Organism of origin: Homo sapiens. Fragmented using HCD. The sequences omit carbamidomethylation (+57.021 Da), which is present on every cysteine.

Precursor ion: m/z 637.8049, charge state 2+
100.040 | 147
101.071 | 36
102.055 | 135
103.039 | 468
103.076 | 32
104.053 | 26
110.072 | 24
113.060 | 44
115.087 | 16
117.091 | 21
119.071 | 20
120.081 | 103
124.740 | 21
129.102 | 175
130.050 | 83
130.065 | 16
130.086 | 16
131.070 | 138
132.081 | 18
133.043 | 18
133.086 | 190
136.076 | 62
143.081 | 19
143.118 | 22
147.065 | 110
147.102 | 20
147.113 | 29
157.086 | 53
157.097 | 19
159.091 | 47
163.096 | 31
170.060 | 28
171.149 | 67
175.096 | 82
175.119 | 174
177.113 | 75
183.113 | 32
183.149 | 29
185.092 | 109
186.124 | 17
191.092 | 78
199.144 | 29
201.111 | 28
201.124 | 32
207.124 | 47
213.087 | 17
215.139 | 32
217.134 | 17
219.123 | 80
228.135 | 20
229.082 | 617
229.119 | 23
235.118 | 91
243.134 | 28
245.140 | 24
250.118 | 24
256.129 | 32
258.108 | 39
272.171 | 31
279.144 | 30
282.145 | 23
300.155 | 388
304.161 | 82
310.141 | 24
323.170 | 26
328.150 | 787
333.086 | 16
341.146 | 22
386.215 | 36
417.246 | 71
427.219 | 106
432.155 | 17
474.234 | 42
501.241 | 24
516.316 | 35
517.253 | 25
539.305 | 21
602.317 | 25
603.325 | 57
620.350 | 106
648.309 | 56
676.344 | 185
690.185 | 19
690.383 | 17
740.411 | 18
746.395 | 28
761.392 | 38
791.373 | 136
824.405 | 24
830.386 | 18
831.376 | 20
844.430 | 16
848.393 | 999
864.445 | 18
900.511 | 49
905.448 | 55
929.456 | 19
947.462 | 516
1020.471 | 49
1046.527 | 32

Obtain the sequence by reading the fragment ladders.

The 2+ precursor ion, m/z 637.8049, has neutral mass 1273.595 Da.

The y ladder begins at 19.018 (water plus a proton) and is read from the C-terminus:
y1 175.119: +156.101 = R
y2 304.161: +129.042 = E
y3 417.246: +113.085 = L/I
y4 516.316: +99.070 = V
y5 676.344: +160.028 = C(+57.02)
y6 791.373: +115.029 = D
y7 848.393: +57.020 = G
y8 947.462: +99.069 = V
y9 1046.527: +99.065 = V
From: last y ion; to: whole peptide (MH+); difference: 228.08 = a mass that would fit M + P, or N + N

b ladder, read from the N-terminal end, beginning with a proton (1.007):
b1 100.040: +99.033 = G with the terminal +42.01
b2 229.082: +129.042 = E
b3 328.150: +99.068 = V
b4 427.219: +99.069 = V

The matching peptide is [Acetyl]-GEVVGDCVLER; 1273.597 Da is its calculated mass. The steps do not tell L from I, so the letters chosen there are not shown by the ladders.

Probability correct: 0.99
Marked peaks: 100.040: b1, 102.055: Imm-E, 129.102: internal VG-CO, 133.043: Imm-C(cam), 157.097: internal VG, 171.149: internal VV-CO, 175.119: y1, 199.144: internal VV, 201.124: internal EV-CO, 215.139: internal LE-CO, 229.082: b2, 229.119: internal EV, 243.134: internal LE, 300.155: a3, 304.161: y2, 310.141: b3-H2O, 328.150: b3, 333.086: internal GDC, 417.246: y3, 427.219: b4, 432.155: internal VGDC, 474.234: y8^2+, 516.316: y4, 676.344: y5, 791.373: y6, 830.386: y7-H2O, 848.393: y7, 929.456: y8-H2O, 947.462: y8, 1046.527: y9